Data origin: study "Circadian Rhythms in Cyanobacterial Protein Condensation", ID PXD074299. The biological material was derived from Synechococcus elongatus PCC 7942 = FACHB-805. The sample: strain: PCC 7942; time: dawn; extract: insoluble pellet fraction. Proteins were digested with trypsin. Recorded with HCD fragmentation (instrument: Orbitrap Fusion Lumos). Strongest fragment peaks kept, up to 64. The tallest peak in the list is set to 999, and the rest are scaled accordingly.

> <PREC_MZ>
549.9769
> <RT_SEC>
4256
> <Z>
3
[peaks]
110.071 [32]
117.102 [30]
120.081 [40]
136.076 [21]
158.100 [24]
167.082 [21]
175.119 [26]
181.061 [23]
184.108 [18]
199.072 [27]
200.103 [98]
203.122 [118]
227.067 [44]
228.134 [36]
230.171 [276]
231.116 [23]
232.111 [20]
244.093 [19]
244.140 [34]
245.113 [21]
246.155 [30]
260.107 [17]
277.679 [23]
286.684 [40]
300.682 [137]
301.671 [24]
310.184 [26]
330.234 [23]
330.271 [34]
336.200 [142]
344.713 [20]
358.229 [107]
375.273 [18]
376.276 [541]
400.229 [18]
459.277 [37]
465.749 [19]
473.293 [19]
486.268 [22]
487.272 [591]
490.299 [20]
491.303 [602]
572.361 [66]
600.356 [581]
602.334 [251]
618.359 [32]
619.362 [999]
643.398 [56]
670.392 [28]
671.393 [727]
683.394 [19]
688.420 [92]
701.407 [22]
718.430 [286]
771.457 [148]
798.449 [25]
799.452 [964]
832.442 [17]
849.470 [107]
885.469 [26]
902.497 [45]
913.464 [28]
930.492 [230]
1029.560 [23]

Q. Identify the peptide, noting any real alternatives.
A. (tmt)-QELAQMVQDK(tmt)
Chance of being right: 99%

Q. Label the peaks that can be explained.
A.
619.362 y3
799.452 b5
671.393 b4
491.303 y2
487.272 b2
600.356 b3
376.276 y1
718.430 y4
230.171 whole tag
602.334 y3-NH3
930.492 b6
771.457 a5
203.122 int. MV-CO
358.229 b1
849.470 y5
200.103 int. AQ
572.361 a3
643.398 a4
902.497 a6
459.277 a2
228.134 int. VQ
246.155 y2²⁺
913.464 b6-NH3
310.184 y3²⁺
301.671 y3-NH3²⁺
231.116 int. MV
330.234 a1
1029.560 b7
701.407 y4-NH3
232.111 int. QM-CO
473.293 y2-H2O
244.093 int. QD
260.107 int. QM
832.442 y5-NH3

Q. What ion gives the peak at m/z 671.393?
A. Peak at m/z 671.393, assigned b4: the first 4 residues (QELA), charge 1+.

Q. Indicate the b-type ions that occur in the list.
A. b1, b2, b3, b4, b5, b6 and b7.

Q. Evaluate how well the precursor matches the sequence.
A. Theoretical m/z = 549.9762, thus error = +1.3 ppm.

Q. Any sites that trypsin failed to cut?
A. None present.